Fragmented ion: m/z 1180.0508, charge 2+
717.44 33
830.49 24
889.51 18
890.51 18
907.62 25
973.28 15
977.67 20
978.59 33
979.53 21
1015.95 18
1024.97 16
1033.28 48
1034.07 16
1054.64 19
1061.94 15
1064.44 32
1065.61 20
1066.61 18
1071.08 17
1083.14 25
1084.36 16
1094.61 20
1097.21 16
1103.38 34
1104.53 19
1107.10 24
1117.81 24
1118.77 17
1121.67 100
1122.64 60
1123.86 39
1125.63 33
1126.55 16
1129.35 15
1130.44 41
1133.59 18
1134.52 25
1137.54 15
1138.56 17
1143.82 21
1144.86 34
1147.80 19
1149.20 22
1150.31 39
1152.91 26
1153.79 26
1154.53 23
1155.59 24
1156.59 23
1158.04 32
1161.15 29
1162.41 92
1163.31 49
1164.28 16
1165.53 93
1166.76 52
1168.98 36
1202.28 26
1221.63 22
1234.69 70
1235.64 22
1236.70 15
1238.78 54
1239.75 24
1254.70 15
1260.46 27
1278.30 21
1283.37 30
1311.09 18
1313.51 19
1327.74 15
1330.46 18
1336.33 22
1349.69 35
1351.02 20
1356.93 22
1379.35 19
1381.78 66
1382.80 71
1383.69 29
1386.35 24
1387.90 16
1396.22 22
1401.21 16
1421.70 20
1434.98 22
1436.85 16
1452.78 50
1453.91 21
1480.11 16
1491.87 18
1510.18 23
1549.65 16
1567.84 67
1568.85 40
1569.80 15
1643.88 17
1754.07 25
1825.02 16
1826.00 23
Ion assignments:
| m/z | ion |
|---|---|
| 717.44 | y5 |
| 830.49 | y6 |
| 1121.67 | y9 |
| 1234.69 | y10 |
| 1381.78 | y11 |
| 1452.78 | y12 |
| 1567.84 | y13 |
| 1754.07 | y14 |
| 1825.02 | y15 |
| 907.62 | b7 |
| 978.59 | b8 |
| 1125.63 | b9 |
| 1238.78 | b10 |
| 1382.80 | b12 |
| 889.51 | b7-18 |
| 890.51 | b7-17 |
| 1221.63 | b10-17 |
| 977.67 | y7 or y16^2 |
| 979.53 | b8+i |
| 1122.64 | y9+i |
| 1126.55 | b9+i |
| 1235.64 | y10+i |
| 1239.75 | b10+i |
| 1383.69 | b12+i |
| 1453.91 | y12+i |
| 1568.85 | y13+i |
Leading candidate: NYQEAK[Carboxymethyl]DAFLGSFLYEYSR [favoured]
Neutral mass: 2358.087 Da

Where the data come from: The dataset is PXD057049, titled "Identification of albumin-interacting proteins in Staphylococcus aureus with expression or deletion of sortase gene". Source organism: Staphylococcus aureus. Conditions of this sample: genotype: srtA deletion; treatment: albumin bait; extract: albumin pull-down. The peptides come from proteins digested with trypsin. The measurements used LTQ Orbitrap Elite as the mass spectrometer and CID for fragmentation. Fragment tolerance: 0.5 m/z.